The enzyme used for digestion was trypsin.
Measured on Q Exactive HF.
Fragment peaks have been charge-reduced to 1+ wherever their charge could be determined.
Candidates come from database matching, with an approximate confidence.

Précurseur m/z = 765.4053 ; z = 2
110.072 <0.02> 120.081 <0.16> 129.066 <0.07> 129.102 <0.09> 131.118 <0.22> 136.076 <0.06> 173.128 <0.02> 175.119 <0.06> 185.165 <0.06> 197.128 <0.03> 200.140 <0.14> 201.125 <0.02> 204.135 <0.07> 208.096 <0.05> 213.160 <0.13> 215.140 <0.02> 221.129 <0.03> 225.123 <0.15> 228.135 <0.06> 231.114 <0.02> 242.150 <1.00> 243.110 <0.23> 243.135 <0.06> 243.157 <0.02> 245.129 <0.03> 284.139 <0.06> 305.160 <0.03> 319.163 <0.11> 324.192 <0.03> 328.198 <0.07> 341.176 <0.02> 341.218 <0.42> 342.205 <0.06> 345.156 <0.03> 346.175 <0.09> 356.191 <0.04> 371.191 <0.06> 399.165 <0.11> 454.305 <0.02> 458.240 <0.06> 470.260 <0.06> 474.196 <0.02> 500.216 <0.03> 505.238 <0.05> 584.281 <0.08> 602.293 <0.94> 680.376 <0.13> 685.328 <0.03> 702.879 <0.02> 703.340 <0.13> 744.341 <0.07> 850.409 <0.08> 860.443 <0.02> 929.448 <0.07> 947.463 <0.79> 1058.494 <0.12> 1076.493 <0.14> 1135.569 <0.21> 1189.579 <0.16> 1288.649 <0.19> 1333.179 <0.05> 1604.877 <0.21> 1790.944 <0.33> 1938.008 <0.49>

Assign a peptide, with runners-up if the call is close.
LQVLEPFTPWDGK
Est. probability: 0.99

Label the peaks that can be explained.
204.135 = y2 | 319.163 = y3 | 505.238 = y4 | 602.293 = y5 | 703.340 = y6 | 850.409 = y7 | 947.463 = y8 | 1076.493 = y9 | 1189.579 = y10 | 1288.649 = y11 | 242.150 = b2 | 341.218 = b3 | 454.305 = b4 | 129.102 = y1-18 | 584.281 = y5-18 | 685.328 = y6-18 | 929.448 = y8-18 | 1058.494 = y9-18 | 225.123 = b2-17 | 324.192 = b3-17 | 185.165 = VL-28 internal | 200.140 = QV-28 internal | 213.160 = VL internal | 215.140 = LE-28 internal | 228.135 = QV internal | 243.135 = LE internal | 245.129 = PF internal | 284.139 = PW internal | 342.205 = VLE internal | 346.175 = PFT internal | 399.165 = PWD internal | 470.260 = QVLE internal | 500.216 = TPWD internal | 120.081 = Imm-F

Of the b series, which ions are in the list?
b2, b3 and b4.

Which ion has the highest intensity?
The m/z 242.150 peak is b2, meaning the first 2 residues (LQ), charge 1+.

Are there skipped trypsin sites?
No missed sites.